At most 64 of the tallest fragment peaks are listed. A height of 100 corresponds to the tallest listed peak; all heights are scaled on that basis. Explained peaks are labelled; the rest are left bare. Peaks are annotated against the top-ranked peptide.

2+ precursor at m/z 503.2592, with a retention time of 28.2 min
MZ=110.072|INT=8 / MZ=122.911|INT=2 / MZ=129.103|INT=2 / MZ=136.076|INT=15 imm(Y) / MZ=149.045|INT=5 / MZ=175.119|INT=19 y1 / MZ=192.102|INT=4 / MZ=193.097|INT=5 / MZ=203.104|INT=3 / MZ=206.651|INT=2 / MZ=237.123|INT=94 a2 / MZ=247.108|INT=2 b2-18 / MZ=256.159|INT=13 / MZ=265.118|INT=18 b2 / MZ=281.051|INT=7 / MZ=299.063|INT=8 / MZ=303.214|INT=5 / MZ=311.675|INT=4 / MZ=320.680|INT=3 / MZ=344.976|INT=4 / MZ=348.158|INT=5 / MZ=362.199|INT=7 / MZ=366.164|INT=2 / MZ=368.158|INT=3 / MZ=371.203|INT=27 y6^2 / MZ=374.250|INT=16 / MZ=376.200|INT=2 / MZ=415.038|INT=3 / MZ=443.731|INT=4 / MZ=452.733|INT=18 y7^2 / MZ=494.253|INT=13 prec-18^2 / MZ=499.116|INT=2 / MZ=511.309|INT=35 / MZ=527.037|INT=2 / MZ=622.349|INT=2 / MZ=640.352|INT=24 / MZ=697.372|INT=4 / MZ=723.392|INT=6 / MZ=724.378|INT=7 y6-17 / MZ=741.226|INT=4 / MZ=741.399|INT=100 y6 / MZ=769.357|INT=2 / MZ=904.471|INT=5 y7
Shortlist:
* TYNQVQPR | 0.70
* something else | 0.30
Observed mass: 1004.504 Da

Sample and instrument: Origin (species): Mus musculus. The proteins had been digested by trypsin. The measurements used Orbitrap Exploris 480 as the mass spectrometer and HCD for fragmentation.